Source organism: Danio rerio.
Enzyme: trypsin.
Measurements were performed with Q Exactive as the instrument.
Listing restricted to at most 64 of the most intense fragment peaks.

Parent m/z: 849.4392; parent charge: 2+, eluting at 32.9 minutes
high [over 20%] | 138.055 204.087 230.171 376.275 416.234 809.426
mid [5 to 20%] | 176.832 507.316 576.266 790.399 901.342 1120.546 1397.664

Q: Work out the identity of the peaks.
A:
230.171: intact tag
376.275: y1
416.234: b2
507.316: y2
576.266: b3
790.399: b5
809.426: y5
1120.546: b8
1397.664: y10

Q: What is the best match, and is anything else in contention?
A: [TMT6plex]-ADC[Carbamidomethyl]ITVC[Carbamidomethyl]AAMK[TMT6plex]
Match probability: 99%

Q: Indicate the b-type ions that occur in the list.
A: b2, b3, b5 and b8.

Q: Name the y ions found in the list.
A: y1, y2, y5 and y10.